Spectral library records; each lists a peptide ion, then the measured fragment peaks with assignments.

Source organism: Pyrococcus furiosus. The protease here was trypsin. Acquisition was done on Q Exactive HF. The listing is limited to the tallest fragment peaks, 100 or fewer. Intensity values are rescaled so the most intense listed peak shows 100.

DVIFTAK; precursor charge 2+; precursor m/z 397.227
120.081 / 4 <F immonium>
127.087 / 8
129.102 / 11 <y1-H2O>
130.086 / 4 <y1-NH3>
131.950 / 3
142.086 / 9
147.113 / 12 <y1>
152.070 / 1
166.965 / 2
169.097 / 6
169.976 / 10
173.092 / 1 <int(TA)>
177.956 / 5
185.164 / 1
187.108 / 100 <a2>
188.057 / 10
189.956 / 4
200.084 / 5
206.705 / 8
215.102 / 10 <b2>
215.972 / 3
218.150 / 16 <y2>
219.983 / 5
231.113 / 4 <int(FT-H2O)>
233.165 / 8 <int(IF-CO)>
233.999 / 1
237.992 / 5
239.089 / 3
249.124 / 2 <int(FT)>
249.992 / 1
261.159 / 8 <int(IF)>
263.061 / 1
301.187 / 2 <y3-H2O>
302.149 / 2
319.197 / 21 <y3>
344.197 / 6 <int(IFT-H2O)>
362.206 / 7 <int(IFT)>
380.207 / 3
415.234 / 3
448.254 / 4 <y4-H2O>
466.266 / 18 <y4>
561.338 / 1 <y5-H2O>
579.349 / 19 <y5>
How sure: 99%

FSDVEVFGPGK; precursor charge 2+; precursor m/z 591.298
112.350 / 5
120.081 / 100 <F immonium>
125.318 / 5
129.103 / 6 <y1-H2O>
130.087 / 5 <y1-NH3>
141.103 / 7
147.113 / 6 <y1>
162.091 / 5
169.096 / 13
186.124 / 83 <y2-H2O>
187.072 / 5
206.748 / 77
207.114 / 30 <a2>
214.119 / 31
235.109 / 6 <b2>
255.120 / 5
281.820 / 4
285.133 / 9
301.186 / 23 <y3>
303.581 / 5
327.205 / 11
329.156 / 20
343.176 / 5
346.171 / 6
350.134 / 11 <b3>
358.207 / 34 <y4>
398.241 / 8
425.198 / 5
439.197 / 8
501.220 / 10
505.275 / 17 <y5>
518.717 / 5
540.230 / 5
733.385 / 9 <y7>
814.715 / 6
947.481 / 8 <y9>
947.918 / 5
How sure: 99%

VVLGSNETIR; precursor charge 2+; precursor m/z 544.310
110.072 / 1
112.088 / 5 <R-NH3 immonium>
114.092 / 2
115.087 / 2
116.071 / 4
128.108 / 2
129.103 / 16
130.077 / 4
142.095 / 6
157.109 / 1 <y1-H2O>
158.093 / 11 <y1-NH3>
171.148 / 18 <a2>
175.119 / 55 <y1>
183.112 / 2
185.165 / 7
199.147 / 11 <b2>
201.124 / 1
206.662 / 13
210.025 / 2
225.125 / 1
253.118 / 2
257.160 / 25
271.129 / 34
274.188 / 100
303.582 / 1
324.194 / 1
342.203 / 4
368.193 / 2
370.197 / 6
386.205 / 2
389.251 / 1 <y3>
450.281 / 1
502.290 / 2
509.275 / 5
516.299 / 1
524.797 / 4
525.301 / 6
526.299 / 7
527.263 / 1
632.332 / 1 <y5>
719.371 / 4 <y6>
742.390 / 2
758.405 / 1
776.390 / 12 <y7>
889.472 / 14 <y8>
How sure: 99%

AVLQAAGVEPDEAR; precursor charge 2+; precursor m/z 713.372
110.071 / 3
112.088 / 5 <R-NH3 immonium>
120.081 / 4
127.038 / 8
129.102 / 9
130.087 / 3
131.117 / 21
143.118 / 47 <a2>
147.330 / 3
155.034 / 3
158.091 / 16 <y1-NH3>
159.077 / 3
171.112 / 72 <b2>
172.106 / 4 <int(QA-CO)>
173.044 / 4
175.118 / 44 <y1>
178.052 / 5
197.127 / 3
200.103 / 9 <int(QA)>
201.124 / 3
206.740 / 54
213.159 / 3 <int(VL)>
214.117 / 6
216.123 / 4
225.122 / 6
234.122 / 15
242.149 / 82 <int(LQ)>
246.155 / 30 <y2>
254.113 / 4
255.145 / 7
262.129 / 11
271.139 / 5 <int(QAA)>
284.194 / 19 <b3>
285.194 / 5
301.223 / 6
303.535 / 5
305.159 / 7
311.132 / 5
313.186 / 24 <int(LQA)>
322.184 / 22
325.163 / 11
355.236 / 5
375.197 / 37 <y3>
376.195 / 4
382.212 / 4
384.222 / 6 <int(LQAA)>
391.158 / 5
392.161 / 5
412.253 / 8 <b4>
472.284 / 6
483.290 / 8 <b5>
528.356 / 7
562.122 / 8
562.763 / 16 <y11-H2O²⁺>
570.246 / 17 <y5-NH3>
587.275 / 86 <y5>
599.389 / 45
655.313 / 13
672.402 / 6
698.303 / 5 <y6-H2O>
699.287 / 4 <y6-NH3>
716.317 / 37 <y6>
815.378 / 18 <y7>
842.503 / 30
872.402 / 96 <y8>
943.442 / 100 <y9>
1014.476 / 98 <y10>
1125.504 / 18 <y11-NH3>
1142.516 / 17
1143.540 / 5
1255.628 / 4 <y12>
How sure: 99%